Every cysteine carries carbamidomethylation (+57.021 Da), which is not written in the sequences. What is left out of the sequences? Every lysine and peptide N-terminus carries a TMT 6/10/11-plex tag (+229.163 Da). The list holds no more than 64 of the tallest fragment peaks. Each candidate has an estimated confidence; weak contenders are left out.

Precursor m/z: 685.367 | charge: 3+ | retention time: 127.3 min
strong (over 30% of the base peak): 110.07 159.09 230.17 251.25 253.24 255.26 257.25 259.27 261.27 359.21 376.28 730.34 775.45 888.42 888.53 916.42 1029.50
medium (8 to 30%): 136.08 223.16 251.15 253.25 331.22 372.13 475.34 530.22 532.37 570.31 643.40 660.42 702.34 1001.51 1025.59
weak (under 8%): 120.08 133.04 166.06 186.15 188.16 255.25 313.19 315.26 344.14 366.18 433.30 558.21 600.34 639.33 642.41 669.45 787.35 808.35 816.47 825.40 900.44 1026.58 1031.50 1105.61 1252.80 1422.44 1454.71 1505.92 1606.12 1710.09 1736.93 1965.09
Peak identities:
m/z 376.28: y1
m/z 475.34: y2
m/z 532.37: y3
m/z 660.42: y4
m/z 775.45: y5
m/z 888.53: y6
m/z 1025.59: y7
m/z 359.21: b1
m/z 570.31: b4
m/z 730.34: b5
m/z 916.42: b6
m/z 1029.50: b7
m/z 642.41: y4-H2O
m/z 643.40: y4-NH3
m/z 331.22: a1
m/z 702.34: a5
m/z 888.42: a6
m/z 1001.51: a7
m/z 223.16: internal LH-CO
m/z 251.15: internal LH
m/z 366.18: internal HLD
m/z 372.13: internal PGGC
m/z 558.21: internal PGGCW
m/z 110.07: immonium H
m/z 133.04: immonium C(cam)
m/z 159.09: immonium W
m/z 230.17: whole tag
ID: EPGGCWLHLDQGVK
Estimated probability: 0.99
Modified residues: only the fixed ones
Monoisotopic mass: 2053.0821 Da
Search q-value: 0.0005
Source protein: Uncharacterized protein (MGAL_10B074170, A0A8B6G3A9)
Protein positions: 108-121
Taxon: Mytilus galloprovincialis
Observed mass: 2053.079 Da
Order taken from the database: P2-G4

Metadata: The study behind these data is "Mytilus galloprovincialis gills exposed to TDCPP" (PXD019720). The sample analysed here came from Mytilus galloprovincialis. The sample: run type: fraction series; material: gills; mixed conditions: control, solvent control (acetone) and TDCPP 10 µg/L at 7 and 28 days; extract: high pH reversed-phase peptide fraction; fraction: fraction 5. Enzymatic digestion was performed using trypsin. Acquisition was done on LTQ Orbitrap Elite.